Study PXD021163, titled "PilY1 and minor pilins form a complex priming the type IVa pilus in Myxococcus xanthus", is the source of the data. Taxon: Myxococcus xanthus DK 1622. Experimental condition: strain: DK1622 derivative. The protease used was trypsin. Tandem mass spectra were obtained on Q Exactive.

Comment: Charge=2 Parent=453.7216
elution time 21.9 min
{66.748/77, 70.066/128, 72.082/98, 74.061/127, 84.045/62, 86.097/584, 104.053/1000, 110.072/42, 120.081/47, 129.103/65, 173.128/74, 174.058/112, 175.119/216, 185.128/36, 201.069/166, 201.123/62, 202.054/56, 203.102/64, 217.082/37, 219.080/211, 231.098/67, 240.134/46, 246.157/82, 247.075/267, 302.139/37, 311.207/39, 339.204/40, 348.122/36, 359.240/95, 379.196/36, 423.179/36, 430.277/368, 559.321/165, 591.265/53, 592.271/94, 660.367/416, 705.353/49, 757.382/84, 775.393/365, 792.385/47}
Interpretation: MDTEALAR (firm, 99%)
Calculated mass: 905.4277 Da | Mass error: +1.1 ppm | Matched intensity: 76% | Backbone bonds with an ion: 7 of 7 | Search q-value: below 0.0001 | Measured neutral mass: 905.429 Da
Marked peaks: 74.061 immonium T; 84.045 immonium E-H2O; 86.097 immonium L/I; 104.053 immonium M; 175.119 y_1; 185.128 int. AL; 203.102 int. TE-CO; 217.082 int. DT; 219.080 a_2; 231.098 int. TE; 246.157 y_2; 247.075 b_2; 348.122 b_3; 359.240 y_3; 379.196 y_7-H2O++; 430.277 y_4; 559.321 y_5; 660.367 y_6; 757.382 y_7-H2O; 775.393 y_7